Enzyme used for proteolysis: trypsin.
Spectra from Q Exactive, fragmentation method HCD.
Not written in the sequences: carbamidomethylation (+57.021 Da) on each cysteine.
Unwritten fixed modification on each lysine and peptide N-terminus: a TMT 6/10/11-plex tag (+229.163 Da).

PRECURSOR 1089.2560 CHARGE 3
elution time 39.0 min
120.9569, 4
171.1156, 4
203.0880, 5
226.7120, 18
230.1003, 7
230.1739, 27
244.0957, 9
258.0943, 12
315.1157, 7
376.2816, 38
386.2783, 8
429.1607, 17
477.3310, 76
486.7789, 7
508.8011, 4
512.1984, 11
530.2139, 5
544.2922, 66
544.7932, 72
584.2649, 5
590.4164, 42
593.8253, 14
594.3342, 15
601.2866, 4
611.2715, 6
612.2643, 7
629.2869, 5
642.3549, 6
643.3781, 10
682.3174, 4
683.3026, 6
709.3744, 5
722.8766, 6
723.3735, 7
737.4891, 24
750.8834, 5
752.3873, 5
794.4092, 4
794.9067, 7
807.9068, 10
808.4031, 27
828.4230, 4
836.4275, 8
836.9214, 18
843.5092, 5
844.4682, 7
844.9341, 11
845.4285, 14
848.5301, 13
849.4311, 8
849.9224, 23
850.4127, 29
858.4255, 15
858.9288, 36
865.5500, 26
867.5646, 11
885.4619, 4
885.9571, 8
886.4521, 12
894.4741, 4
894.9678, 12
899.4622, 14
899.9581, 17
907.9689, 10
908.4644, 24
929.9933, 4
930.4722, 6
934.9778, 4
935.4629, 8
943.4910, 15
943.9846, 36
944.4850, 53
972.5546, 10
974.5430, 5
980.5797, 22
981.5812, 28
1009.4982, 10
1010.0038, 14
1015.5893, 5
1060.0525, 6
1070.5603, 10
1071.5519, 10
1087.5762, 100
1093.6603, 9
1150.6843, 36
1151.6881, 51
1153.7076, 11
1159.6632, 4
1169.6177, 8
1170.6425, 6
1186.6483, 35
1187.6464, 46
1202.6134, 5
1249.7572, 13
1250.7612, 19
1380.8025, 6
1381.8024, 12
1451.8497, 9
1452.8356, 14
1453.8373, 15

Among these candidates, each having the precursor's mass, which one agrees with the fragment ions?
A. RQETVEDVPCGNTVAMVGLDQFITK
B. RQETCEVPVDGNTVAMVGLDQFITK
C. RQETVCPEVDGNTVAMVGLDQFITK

A, RQETVEDVPCGNTVAMVGLDQFITK. Matched b and y ions stand at 26 for A, 18 for B and 19 for C.

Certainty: 0.99
Fragment annotation: 376.2816 [y1]; 477.3310 [y2]; 590.4164 [y3]; 737.4891 [y4]; 865.5500 [y5]; 980.5797 [y6]; 1093.6603 [y7]; 1150.6843 [y8]; 1249.7572 [y9]; 1380.8025 [y10]; 1451.8497 [y11]; 386.2783 [b1]; 643.3781 [b3]; 843.5092 [b5]; 972.5546 [b6]; 486.7789 [b6²⁺]; 1087.5762 [b7]; 544.2922 [b7²⁺]; 1186.6483 [b8]; 593.8253 [b8²⁺]; 642.3549 [b9²⁺]; 750.8834 [b11²⁺]; 807.9068 [b12²⁺]; 858.4255 [b13²⁺]; 907.9689 [b14²⁺]; 943.4910 [b15²⁺]; 848.5301 [y5-NH3]; 1070.5603 [b7-NH3]; 1169.6177 [b8-NH3]; 849.4311 [b13-H2O²⁺]; 849.9224 [b13-NH3²⁺]; 899.4622 [b14-NH3²⁺]; 934.9778 [b15-NH3²⁺]; 171.1156 [int(VA)]; 203.0880 [int(AM)]; 230.1003 [int(PC-CO)]; 244.0957 [int(DQ)]; 258.0943 [int(PC)]; 315.1157 [int(PCG)]; 429.1607 [int(PCGN)]; 530.2139 [int(PCGNT)]; 629.2869 [int(PCGNTV)]; 230.1739 [whole tag]; 544.7932 [b7²⁺ iso1]; 594.3342 [b8²⁺ iso1]; 850.4127 [b13-NH3²⁺ iso1]; 899.9581 [b14-NH3²⁺ iso1]; 1071.5519 [b7-NH3 iso1]; 1151.6881 [y8 iso1]; 1187.6464 [b8 iso1]; 1250.7612 [y9 iso1]; 1452.8356 [y11 iso1]; 1453.8373 [y11 iso2]